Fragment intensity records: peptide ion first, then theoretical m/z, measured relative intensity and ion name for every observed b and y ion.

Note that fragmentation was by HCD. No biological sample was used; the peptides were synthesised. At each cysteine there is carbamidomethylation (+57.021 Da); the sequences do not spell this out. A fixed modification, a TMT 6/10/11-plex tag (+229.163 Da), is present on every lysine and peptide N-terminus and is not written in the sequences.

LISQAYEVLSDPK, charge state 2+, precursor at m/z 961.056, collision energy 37
343.254: I = 18.0 b(1)+
376.276: I = 6.0 y(1)+
456.338: I = 13.0 b(2)+
473.328: I = 100.0 y(2)+
543.370: I = 7.0 b(3)+
588.355: I = 2.0 y(3)+
671.429: I = 10.0 b(4)+
675.387: I = 3.0 y(4)+
742.466: I = 12.0 b(5)+
788.472: I = 3.0 y(5)+
887.540: I = 2.0 y(6)+
905.529: I = 6.0 b(6)+
1016.583: I = 1.0 y(7)+
1034.572: I = 12.0 b(7)+
1133.640: I = 7.0 b(8)+
1179.646: I = 1.0 y(8)+
1246.724: I = 3.0 b(9)+
1250.683: I = 1.0 y(9)+
1448.783: I = 8.0 b(11)+

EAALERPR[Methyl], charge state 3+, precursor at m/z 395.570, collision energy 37
189.135: I = 89.0 y(1)+
221.648: I = 14.0 y(3)++
286.187: I = 55.0 y(2)+
342.711: I = 8.0 y(5)++
359.213: I = 31.0 b(1)+
413.748: I = 35.0 y(7)++
430.250: I = 73.0 b(2)+
501.287: I = 100.0 b(3)+
571.331: I = 9.0 y(4)+
614.371: I = 15.0 b(4)+
743.414: I = 8.0 b(5)+

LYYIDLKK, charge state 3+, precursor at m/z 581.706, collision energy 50
343.254: I = 100.0 b(1)+
367.270: I = 1.0 y(2)++
376.276: I = 56.0 y(1)+
423.812: I = 12.0 y(3)++
481.326: I = 2.0 y(4)++
506.318: I = 71.0 b(2)+
537.868: I = 1.0 y(5)++
619.400: I = 2.0 y(6)++
669.381: I = 36.0 b(3)+
700.931: I = 1.0 y(7)++
733.534: I = 5.0 y(2)+
782.465: I = 8.0 b(4)+
846.618: I = 5.0 y(3)+
897.492: I = 36.0 b(5)+
961.645: I = 4.0 y(4)+
1010.576: I = 2.0 b(6)+
1074.729: I = 2.0 y(5)+

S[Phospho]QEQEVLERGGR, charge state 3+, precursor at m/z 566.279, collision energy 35
175.119: I = 26.0 y(1)+
223.135: I = 49.0 y(4)++
287.656: I = 9.0 y(5)++
289.162: I = 25.0 y(3)+
344.198: I = 9.0 y(6)++
393.733: I = 100.0 y(7)++
397.169: I = 22.0 b(1)+
445.263: I = 15.0 y(4)+
458.254: I = 7.0 y(8)++
522.283: I = 54.0 y(9)++
525.227: I = 3.0 b(2)+
574.306: I = 21.0 y(5)+
586.805: I = 14.0 y(10)++
650.834: I = 34.0 y(11)++
654.270: I = 24.0 b(3)+
687.390: I = 8.0 y(6)+
704.837: I = 7.0 b(9)++
761.859: I = 5.0 b(11)++
782.328: I = 12.0 b(4)+
786.458: I = 6.0 y(7)+
911.371: I = 21.0 b(5)+
1010.439: I = 4.0 b(6)+
1172.602: I = 3.0 y(10)+

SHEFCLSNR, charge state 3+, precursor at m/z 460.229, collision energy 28
175.119: I = 10.0 y(1)+
227.634: I = 29.0 b(2)++
245.143: I = 1.0 y(4)++
289.162: I = 5.0 y(2)+
292.156: I = 100.0 b(3)++
317.202: I = 6.0 b(1)+
325.158: I = 11.0 y(5)++
365.690: I = 48.0 b(4)++
376.194: I = 57.0 y(3)+
398.692: I = 12.0 y(6)++
445.705: I = 43.0 b(5)++
454.261: I = 52.0 b(2)+
463.213: I = 2.0 y(7)++
489.278: I = 65.0 y(4)+
502.247: I = 5.0 b(6)++
531.743: I = 1.0 y(8)++
545.763: I = 2.0 b(7)++
583.304: I = 41.0 b(3)+
602.785: I = 1.0 b(8)++
649.309: I = 71.0 y(5)+
730.372: I = 11.0 b(4)+
796.377: I = 32.0 y(6)+
890.403: I = 1.0 b(5)+
925.420: I = 4.0 y(7)+

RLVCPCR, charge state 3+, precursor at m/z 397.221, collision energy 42
175.119: I = 100.0 y(1)+
193.639: I = 49.0 b(1)++
216.605: I = 12.0 y(3)++
250.181: I = 19.0 b(2)++
299.716: I = 29.0 b(3)++
335.150: I = 22.0 y(2)+
379.731: I = 35.0 b(4)++
386.271: I = 13.0 b(1)+
432.202: I = 99.0 y(3)+
592.233: I = 59.0 y(4)+
691.301: I = 22.0 y(5)+
804.385: I = 22.0 y(6)+

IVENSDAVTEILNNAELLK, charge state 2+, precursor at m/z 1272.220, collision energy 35
343.254: I = 80.8 b(1)+
376.276: I = 100.0 y(1)+
442.323: I = 42.3 b(2)+
489.360: I = 46.1 y(2)+
571.365: I = 65.4 b(3)+
602.444: I = 50.0 y(3)+
685.408: I = 26.9 b(4)+
731.486: I = 30.8 y(4)+
772.440: I = 15.4 b(5)+
802.524: I = 23.1 y(5)+
887.467: I = 92.3 b(6)+
916.567: I = 26.9 y(6)+
958.504: I = 53.9 b(7)+
1030.609: I = 34.6 y(7)+
1057.573: I = 69.2 b(8)+
1143.693: I = 42.3 y(8)+
1158.620: I = 11.5 b(9)+
1256.778: I = 30.8 y(9)+
1287.663: I = 50.0 b(10)+
1385.820: I = 19.2 y(10)+
1400.747: I = 38.5 b(11)+
1486.868: I = 42.3 y(11)+
1585.936: I = 19.2 y(12)+
1656.973: I = 26.9 y(13)+
1812.954: I = 11.5 b(15)+

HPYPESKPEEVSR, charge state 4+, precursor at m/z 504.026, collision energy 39
175.119: I = 8.0 y(1)+
184.118: I = 5.0 b(1)++
232.645: I = 5.0 b(2)++
262.151: I = 2.0 y(2)+
314.176: I = 3.0 b(3)++
358.682: I = 5.0 y(6)++
361.219: I = 6.0 y(3)+
367.229: I = 100.0 b(1)+
427.224: I = 1.0 b(5)++
462.919: I = 5.0 y(10)+++
464.282: I = 6.0 b(2)+
490.262: I = 7.0 y(4)+
537.311: I = 5.0 y(7)++
580.827: I = 27.0 y(8)++
619.305: I = 4.0 y(5)+
627.345: I = 14.0 b(3)+
645.349: I = 17.0 y(9)++
649.369: I = 1.0 b(7)++
693.875: I = 91.0 y(10)++
716.357: I = 19.0 y(6)+
775.407: I = 2.0 y(11)++

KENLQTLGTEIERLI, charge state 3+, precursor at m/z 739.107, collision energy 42
132.102: I = 5.0 y(1)+
294.218: I = 12.0 b(1)++
358.739: I = 39.0 b(2)++
401.287: I = 25.0 y(3)+
415.760: I = 100.0 b(3)++
472.302: I = 45.0 b(4)++
530.330: I = 9.0 y(4)+
536.332: I = 93.0 b(5)++
586.856: I = 55.0 b(6)++
643.414: I = 54.0 y(5)+
671.908: I = 27.0 b(8)++
722.432: I = 16.0 b(9)++
772.456: I = 12.0 y(6)+
786.953: I = 31.0 b(10)++
830.514: I = 15.0 b(3)+
873.504: I = 10.0 y(7)+
908.017: I = 14.0 b(12)++
930.525: I = 66.0 y(8)+
943.598: I = 8.0 b(4)+
1043.609: I = 28.0 y(9)+
1071.656: I = 10.0 b(5)+
1144.657: I = 33.0 y(10)+
1272.716: I = 13.0 y(11)+

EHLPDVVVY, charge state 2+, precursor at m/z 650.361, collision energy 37
182.081: I = 4.0 y(1)+
281.150: I = 4.0 y(2)+
353.708: I = 3.0 b(4)++
359.213: I = 6.0 b(1)+
411.221: I = 100.0 b(5)++
460.756: I = 19.0 b(6)++
496.272: I = 50.0 b(2)+
510.290: I = 2.0 b(7)++
609.356: I = 71.0 b(3)+
821.435: I = 35.0 b(5)+
920.504: I = 14.0 b(6)+
1019.572: I = 5.0 b(7)+

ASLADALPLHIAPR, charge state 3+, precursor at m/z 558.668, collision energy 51
175.119: I = 16.0 y(1)+
272.172: I = 13.0 y(2)+
297.180: I = 6.0 y(5)++
301.207: I = 18.0 b(1)+
343.209: I = 17.0 y(3)+
388.239: I = 34.0 b(2)+
456.293: I = 23.0 y(4)+
501.323: I = 32.0 b(3)+
572.361: I = 20.0 b(4)+
593.352: I = 12.0 y(5)+
687.387: I = 100.0 b(5)+
706.436: I = 4.0 y(6)+
758.425: I = 14.0 b(6)+
803.489: I = 9.0 y(7)+
871.509: I = 2.0 b(7)+